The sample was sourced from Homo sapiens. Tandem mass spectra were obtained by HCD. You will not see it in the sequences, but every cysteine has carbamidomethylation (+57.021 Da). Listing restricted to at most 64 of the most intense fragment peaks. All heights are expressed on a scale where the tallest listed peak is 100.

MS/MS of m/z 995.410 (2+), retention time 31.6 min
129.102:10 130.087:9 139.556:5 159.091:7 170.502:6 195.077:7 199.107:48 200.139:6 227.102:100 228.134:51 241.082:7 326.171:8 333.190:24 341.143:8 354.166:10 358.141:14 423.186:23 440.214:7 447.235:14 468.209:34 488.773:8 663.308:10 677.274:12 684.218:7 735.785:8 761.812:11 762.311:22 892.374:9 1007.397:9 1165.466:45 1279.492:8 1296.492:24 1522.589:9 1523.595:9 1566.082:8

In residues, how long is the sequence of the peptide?
Number of residues: 17.

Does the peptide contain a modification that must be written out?
Yes, specifically cyclisation to pyroglutamate on the N-terminus.

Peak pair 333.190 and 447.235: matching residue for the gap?
Subtraction gives 114.045, which matches the residue mass of asparagine (N) (114.043).

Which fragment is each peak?
129.102 [y1-H2O], 130.087 [y1-NH3], 159.091 [imm W], 199.107 [internal PE-CO], 200.139 [internal LN-CO], 227.102 [internal PE], 228.134 [internal LN], 241.082 [b2], 326.171 [a3], 333.190 [y2], 341.143 [internal NPE], 354.166 [b3], 358.141 [internal PEM], 440.214 [a4], 447.235 [y3], 468.209 [b4], 663.308 [y5], 677.274 [b6-NH3], 761.812 [y13 2+], 892.374 [y7], 1007.397 [y8], 1165.466 [y10], 1279.492 [y11-NH3], 1296.492 [y11], 1522.589 [y13], 1523.595 [y13 isotope]

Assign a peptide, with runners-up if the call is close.
  (-17.03)-QELNPEMGTDNDSENWK, probability 0.99

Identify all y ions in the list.
y2, y3, y5, y7, y8, y10, y11 and y13.

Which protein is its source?
L-lactate dehydrogenase B chain (LDHB, P07195), residues 213 to 229.

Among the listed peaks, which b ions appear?
b2, b3 and b4.